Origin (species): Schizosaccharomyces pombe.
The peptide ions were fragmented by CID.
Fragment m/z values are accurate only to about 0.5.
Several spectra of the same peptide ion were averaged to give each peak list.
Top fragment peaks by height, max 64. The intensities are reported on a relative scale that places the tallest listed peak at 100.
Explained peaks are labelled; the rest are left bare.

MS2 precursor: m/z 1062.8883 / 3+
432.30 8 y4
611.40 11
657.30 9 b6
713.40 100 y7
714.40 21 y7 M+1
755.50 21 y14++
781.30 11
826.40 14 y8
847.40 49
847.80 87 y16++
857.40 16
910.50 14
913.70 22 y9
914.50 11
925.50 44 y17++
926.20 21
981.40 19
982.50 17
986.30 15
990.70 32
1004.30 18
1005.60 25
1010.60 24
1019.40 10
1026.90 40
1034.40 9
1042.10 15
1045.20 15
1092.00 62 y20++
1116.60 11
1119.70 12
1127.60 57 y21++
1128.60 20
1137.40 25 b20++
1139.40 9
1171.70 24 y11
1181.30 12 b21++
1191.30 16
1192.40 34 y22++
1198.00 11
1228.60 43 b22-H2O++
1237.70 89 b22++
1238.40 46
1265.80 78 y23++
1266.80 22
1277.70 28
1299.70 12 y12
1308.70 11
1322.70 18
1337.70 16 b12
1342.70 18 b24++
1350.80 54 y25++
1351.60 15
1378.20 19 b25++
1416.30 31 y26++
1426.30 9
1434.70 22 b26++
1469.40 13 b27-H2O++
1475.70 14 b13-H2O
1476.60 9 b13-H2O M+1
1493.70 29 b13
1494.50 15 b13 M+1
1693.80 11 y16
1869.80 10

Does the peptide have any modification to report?
No modifications to list.

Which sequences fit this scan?
1) ELLMGIFEAGFERPSPIQEESIPIALSGR	99%

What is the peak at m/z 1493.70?
The peak at m/z 1493.70 comes from b13, that is, the first 13 residues (ELLMGIFEAGFER), charge 1+.